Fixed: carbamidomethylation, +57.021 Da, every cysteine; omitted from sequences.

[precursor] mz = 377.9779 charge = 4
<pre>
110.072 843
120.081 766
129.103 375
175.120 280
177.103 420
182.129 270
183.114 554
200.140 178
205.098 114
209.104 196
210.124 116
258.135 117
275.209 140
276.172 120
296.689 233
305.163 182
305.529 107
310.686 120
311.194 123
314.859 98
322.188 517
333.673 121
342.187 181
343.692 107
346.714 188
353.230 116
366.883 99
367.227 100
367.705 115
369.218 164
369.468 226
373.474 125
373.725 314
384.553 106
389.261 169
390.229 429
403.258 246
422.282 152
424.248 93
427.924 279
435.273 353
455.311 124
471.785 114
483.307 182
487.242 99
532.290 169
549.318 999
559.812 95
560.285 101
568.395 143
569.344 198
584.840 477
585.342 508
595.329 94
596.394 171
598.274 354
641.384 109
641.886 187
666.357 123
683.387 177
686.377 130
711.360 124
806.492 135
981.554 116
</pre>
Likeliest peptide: QVLAARAIHNIFR
Reliability: very high
Mods: none; Formula: C68H113N23O16; Precursor error: +5.9 ppm; From protein: DCC-interacting protein 13-beta (APPL2, Q8NEU8); Position in protein: 519-531; Taxon: Homo sapiens; Order not shown by the fragments: Q1-V2, A4-I8
Annotation: {"immonium H": 110.072, "immonium F": 120.081, "y1+": 175.120, "a2+": 200.140, "b2-H2O+": 210.124, "y2-NH3+": 305.163, "b6-H2O++": 311.194, "y2+": 322.188, "y5++": 343.692, "b7-H2O++": 346.714, "precursor-H2O++++": 373.474, "precursor-NH3++++": 373.725, "y10+++": 390.229, "b8-H2O++": 403.258, "y11+++": 427.924, "y3+": 435.273, "b9-H2O++": 471.785, "y4-NH3+": 532.290, "y4+": 549.318, "y10++": 584.840, "y10++ M+1": 585.342, "y11++": 641.384, "y5+": 686.377, "b8-NH3+": 806.492}
Likely interfering peptide: IGFAHGQINFFKK/4 at m/z 377.46, with y2+ 275.209, y4+ 569.344, y5+ 683.387, b7+ 711.360, y8+ 981.554

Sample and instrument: Organism of origin: Homo sapiens. Proteins were cut into peptides with trypsin. Precursor fragmentation: HCD.